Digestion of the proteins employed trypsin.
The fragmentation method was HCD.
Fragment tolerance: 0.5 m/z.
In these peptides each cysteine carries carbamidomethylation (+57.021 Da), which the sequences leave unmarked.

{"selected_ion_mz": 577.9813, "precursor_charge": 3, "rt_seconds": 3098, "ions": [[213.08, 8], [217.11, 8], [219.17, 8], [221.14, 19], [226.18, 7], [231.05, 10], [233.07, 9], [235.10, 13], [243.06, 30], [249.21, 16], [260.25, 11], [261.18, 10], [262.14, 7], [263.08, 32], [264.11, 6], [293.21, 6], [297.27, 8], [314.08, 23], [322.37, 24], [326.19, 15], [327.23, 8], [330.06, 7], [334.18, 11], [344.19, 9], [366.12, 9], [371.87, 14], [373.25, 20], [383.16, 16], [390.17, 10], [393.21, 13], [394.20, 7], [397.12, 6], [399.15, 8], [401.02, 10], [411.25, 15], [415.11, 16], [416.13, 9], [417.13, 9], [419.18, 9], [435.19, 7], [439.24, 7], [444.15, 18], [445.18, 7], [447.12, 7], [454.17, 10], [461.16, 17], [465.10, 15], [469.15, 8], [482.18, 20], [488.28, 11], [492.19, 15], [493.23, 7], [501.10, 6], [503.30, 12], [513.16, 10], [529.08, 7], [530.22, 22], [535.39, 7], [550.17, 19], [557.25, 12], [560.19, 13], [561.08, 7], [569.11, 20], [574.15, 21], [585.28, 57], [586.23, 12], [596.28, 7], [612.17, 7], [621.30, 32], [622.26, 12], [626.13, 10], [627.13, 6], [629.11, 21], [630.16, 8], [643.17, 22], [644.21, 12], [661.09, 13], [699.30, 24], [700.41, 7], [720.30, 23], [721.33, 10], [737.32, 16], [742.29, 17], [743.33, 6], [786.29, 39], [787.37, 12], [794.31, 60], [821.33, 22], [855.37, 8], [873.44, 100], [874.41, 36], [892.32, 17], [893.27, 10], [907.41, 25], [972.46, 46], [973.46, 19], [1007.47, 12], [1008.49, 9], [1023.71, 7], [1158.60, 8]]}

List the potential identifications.
NGAAFISVVSSNPDLLK
ID confidence: 0.99

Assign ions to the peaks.
243.06 is b3; 260.25 is y2; 293.21 is y5^2; 314.08 is b4; 373.25 is y3; 444.15 is b5-NH3; 445.18 is b5-NH3 13C; 461.16 is b5; 488.28 is y4; 574.15 is b6 or b12^2; 585.28 is y5; 586.23 is y5 13C; 699.30 is y6; 700.41 is y6 13C; 742.29 is b8-H2O; 786.29 is y7; 787.37 is y7 13C; 855.37 is y8-H2O; 873.44 is y8; 874.41 is y8 13C; 972.46 is y9; 973.46 is y9 13C; 1158.60 is y11

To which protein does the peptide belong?
Aminopeptidase AmpS (ampS, P39762), residues 94 to 110.

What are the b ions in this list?
b3, b4 and b5.